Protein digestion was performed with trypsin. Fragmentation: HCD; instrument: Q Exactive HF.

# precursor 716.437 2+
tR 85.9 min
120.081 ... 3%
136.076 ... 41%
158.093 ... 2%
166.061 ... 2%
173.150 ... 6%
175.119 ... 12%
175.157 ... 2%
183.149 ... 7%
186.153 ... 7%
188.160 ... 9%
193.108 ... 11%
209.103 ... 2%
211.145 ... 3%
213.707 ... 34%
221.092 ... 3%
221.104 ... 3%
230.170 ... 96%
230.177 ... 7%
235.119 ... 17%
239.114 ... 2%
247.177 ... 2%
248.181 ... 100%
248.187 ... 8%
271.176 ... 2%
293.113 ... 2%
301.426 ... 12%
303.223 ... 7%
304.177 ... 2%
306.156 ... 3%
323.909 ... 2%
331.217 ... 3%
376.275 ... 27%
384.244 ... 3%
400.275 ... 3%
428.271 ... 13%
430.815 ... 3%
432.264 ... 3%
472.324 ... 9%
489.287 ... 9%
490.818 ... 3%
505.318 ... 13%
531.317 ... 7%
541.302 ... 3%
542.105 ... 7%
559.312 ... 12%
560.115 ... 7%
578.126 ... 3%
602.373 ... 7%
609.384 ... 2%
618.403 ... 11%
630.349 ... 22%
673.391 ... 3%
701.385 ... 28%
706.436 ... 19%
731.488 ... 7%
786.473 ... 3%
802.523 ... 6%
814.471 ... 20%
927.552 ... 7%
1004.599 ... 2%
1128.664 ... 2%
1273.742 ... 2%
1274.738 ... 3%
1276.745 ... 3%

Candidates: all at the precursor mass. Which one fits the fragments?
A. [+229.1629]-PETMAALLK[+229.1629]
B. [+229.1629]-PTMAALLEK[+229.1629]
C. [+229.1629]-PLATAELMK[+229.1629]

Choice B, [+229.1629]-PTMAALLEK[+229.1629]. Matched ions (b and y): 1 for A, 12 for B and 1 for C.

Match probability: 0.99
Fragment ions:
- 376.275: y1
- 505.318: y2
- 618.403: y3
- 731.488: y4
- 802.523: y5
- 1004.599: y7
- 428.271: b2
- 559.312: b3
- 630.349: b4
- 701.385: b5
- 814.471: b6
- 927.552: b7
- 541.302: b3-18
- 400.275: a2
- 531.317: a3
- 673.391: a5
- 786.473: a6
- 230.170: intact tag